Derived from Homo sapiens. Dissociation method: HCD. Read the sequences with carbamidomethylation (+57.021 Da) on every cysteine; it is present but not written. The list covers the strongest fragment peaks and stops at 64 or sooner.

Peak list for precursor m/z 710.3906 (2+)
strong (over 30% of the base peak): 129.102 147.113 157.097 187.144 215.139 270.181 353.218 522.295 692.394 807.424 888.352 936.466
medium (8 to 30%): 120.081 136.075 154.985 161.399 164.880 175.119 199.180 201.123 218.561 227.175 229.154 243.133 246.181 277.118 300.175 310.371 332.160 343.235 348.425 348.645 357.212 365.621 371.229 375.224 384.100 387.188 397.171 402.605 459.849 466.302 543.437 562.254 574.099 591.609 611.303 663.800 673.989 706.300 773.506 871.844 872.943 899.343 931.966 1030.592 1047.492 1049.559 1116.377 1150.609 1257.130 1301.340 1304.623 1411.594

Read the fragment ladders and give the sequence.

The precursor ion (m/z 710.3906, charge 2+) has a neutral mass of 1418.767 Da.

With water plus a proton (19.018) as the starting point, the y ladder from the C-terminus reads:
y1 147.113: +128.095 = K
y2 246.181: +99.068 = V
y3 375.224: +129.043 = E
y4 522.295: +147.071 = F
y6 692.394: +170.099 = a gap (could be A + V, or G + L/I, in either order)
y7 807.424: +115.030 = D
y8 936.466: +129.042 = E
y9 1049.559: +113.093 = L/I
y10 1150.609: +101.050 = T
Difference between MH+ and the last y ion: 269.16 = residues not identified by this step

The b ions, taken from the N-terminus, build up from a proton (1.007):
b 157.097: +156.090 = a gap (could be R, or G + V, in either order)
b 270.181: +113.084 = L/I
b 371.229: +101.048 = T

These steps get as far as (156.090 Da)LTLED(170.099 Da)FEVK, leaving the gaps open. L is written for L/I.

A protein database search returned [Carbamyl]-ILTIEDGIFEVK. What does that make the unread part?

Gap 156.090 -> [Carbamyl]-I (156.090)
Gap 170.099 -> GI (170.106)
Peptide mass: 1418.766 Da (calculated).

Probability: 99%
Peak labels:
* 120.081 = F immonium
* 129.102 = a1
* 147.113 = y1
* 157.097 = b1
* 187.144 = LT-CO internal
* 215.139 = LT internal
* 229.154 = y2-NH3
* 243.133 = IE internal
* 246.181 = y2
* 270.181 = b2
* 277.118 = FE internal
* 343.235 = a3
* 353.218 = b3-H2O
* 357.212 = y3-H2O
* 371.229 = b3
* 375.224 = y3
* 466.302 = b4-H2O
* 522.295 = y4
* 692.394 = y6
* 807.424 = y7
* 936.466 = y8
* 1049.559 = y9
* 1150.609 = y10